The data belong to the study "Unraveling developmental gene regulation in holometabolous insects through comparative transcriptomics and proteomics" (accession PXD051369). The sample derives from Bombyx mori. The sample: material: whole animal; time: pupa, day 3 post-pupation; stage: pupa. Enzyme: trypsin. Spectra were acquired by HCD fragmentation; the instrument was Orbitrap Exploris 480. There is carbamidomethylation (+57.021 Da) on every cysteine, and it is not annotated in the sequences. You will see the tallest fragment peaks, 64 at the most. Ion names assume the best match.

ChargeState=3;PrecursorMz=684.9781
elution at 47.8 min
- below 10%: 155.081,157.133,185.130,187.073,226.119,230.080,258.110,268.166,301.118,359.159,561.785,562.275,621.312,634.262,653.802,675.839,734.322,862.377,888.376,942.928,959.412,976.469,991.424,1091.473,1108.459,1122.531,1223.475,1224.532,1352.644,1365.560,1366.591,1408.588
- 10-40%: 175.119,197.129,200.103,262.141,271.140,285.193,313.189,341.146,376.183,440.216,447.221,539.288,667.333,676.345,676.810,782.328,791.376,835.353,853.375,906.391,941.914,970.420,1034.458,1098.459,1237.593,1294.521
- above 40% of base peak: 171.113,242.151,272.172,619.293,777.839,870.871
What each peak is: 262.14: y2 | 376.18: y3 | 447.22: y4 | 782.33: y7 | 853.38: y8 | 561.79: y10^2+ | 1237.59: y11 | 619.29: y11^2+ | 676.81: y12^2+ | 734.32: y13^2+ | 777.84: y14^2+ | 835.35: y15^2+ | 870.87: y16^2+ | 906.39: y17^2+ | 941.91: y18^2+ | 970.42: y19^2+ | 171.11: b2 | 242.15: b3 | 313.19: b4 | 359.16: y3-NH3 | 285.19: a4 | 157.13: int(IA-CO) | 185.13: int(IA) | 187.07: int(AD) | 200.10: int(GAA) | 230.08: int(ND) | 258.11: int(AAD) | 271.14: int(GAAA) | 301.12: int(DAN)
Sequences that fit:
1. LGAAADSDN[+0.9840]DRIAYGDANDK [secure, 99%]
Mods: deamidation on N9 | Error: +4.5 ppm | Intensity explained: 66% | Bonds covered: 15 of 19 | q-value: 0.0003 | Protein: Hemolymph protein (Q05432) | Location: 125-144 | Observed mass: 2051.912 Da